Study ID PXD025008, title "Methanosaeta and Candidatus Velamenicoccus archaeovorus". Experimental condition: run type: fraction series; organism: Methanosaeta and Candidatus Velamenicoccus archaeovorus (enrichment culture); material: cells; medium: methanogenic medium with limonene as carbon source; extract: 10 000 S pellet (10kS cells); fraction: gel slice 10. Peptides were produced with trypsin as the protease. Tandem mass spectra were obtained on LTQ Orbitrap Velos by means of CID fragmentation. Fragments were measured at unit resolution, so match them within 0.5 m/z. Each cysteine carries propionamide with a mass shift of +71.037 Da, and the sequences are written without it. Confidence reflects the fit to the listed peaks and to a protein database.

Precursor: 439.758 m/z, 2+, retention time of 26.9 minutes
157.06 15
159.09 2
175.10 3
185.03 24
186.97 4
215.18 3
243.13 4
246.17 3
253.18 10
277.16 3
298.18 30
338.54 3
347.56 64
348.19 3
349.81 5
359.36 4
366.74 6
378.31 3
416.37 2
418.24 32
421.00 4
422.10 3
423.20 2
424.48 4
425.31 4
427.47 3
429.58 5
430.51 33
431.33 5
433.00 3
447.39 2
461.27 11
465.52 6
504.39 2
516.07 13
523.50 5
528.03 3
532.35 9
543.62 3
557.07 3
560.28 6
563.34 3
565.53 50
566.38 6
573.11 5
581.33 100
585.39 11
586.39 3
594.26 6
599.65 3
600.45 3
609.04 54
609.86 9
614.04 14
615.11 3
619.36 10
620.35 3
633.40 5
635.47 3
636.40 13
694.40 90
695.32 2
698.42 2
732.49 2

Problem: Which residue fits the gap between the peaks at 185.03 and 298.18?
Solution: They sit 113.15 apart, and that matches leucine or isoleucine (L/I) (residue mass 113.08).

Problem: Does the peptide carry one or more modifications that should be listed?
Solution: Modifications to report: none.

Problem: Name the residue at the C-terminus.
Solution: Arginine, symbol R.

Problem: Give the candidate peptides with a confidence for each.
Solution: ALIYATAR [very strong, 99%]

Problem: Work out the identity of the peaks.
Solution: 157.06 = a2 or y1-H2O; 175.10 = y1; 185.03 = b2; 246.17 = y2; 298.18 = b3; 347.56 = y6^2+; 418.24 = y4; 430.51 = prec-H2O^2+; 461.27 = b4; 532.35 = b5; 563.34 = y5-H2O; 581.33 = y5; 633.40 = b6; 694.40 = y6; 695.32 = y6 isotope

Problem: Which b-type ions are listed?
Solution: b2, b3, b4, b5 and b6.

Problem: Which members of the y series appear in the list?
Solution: y1, y2, y4, y5 and y6.

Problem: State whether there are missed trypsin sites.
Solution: No missed sites.